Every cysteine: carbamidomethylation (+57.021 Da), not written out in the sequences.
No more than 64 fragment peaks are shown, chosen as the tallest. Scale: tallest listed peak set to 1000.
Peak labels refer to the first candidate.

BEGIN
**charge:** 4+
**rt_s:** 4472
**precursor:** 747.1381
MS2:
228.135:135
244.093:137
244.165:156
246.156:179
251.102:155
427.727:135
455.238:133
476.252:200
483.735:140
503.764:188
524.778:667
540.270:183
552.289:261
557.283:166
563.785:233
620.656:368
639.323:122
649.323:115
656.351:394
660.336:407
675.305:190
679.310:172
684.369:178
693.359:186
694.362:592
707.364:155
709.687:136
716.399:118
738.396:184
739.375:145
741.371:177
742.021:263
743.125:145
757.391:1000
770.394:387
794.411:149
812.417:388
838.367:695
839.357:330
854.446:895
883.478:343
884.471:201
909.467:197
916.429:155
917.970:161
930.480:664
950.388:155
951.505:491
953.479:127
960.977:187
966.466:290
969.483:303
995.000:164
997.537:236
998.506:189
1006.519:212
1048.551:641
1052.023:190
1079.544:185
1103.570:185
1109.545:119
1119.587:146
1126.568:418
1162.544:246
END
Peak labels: 244.165 = y2 +PK | 660.336 = y6 | 757.391 = y7 +P | 854.446 = y8 +P | 427.727 = y8^2 | 951.505 = y9 +P | 476.252 = y9^2 | 1048.551 = y10 +P | 524.778 = y10^2 | 1119.587 = y11 +A | 930.480 = y17^2 | 620.656 = y17^3 | 995.000 = y18^2 +E | 1052.023 = y19^2 +N | 739.375 = y20^3 +L | 557.283 = b4 | 656.351 = b5 +V | 770.394 = b6 +N | 883.478 = b7 +L | 1126.568 = b9 +NE | 563.785 = b9^2 | 969.483 = b16^2 | 639.323 = b5-NH3 | 1109.545 = b9-NH3 | 960.977 = b16-NH3^2 | 228.135 = internal NL | 244.093 = internal NE
Match: KNQWVNLNEPEEEKKAPPPPPTSMPK (0.99)
Modifications: none
Formula: C133H209N35O41S
Theoretical neutral mass: 2984.5066 Da
Intensity explained: 54%
Measured neutral mass: 2984.523 Da
Probable second peptide in the scan: DYQDNKADVILKYNADEAR (3+), giving 246.156 = y2 | 675.305 = y6 | 838.367 = y7 | 950.388 = b8 | 966.466 = y8 | 1079.544 = y9 | 1162.544 = b10

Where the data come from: The specimen is from Homo sapiens. Sample details: strain: HEK293T; material: cells. The proteins underwent trypsin digestion. The fragmentation method was HCD.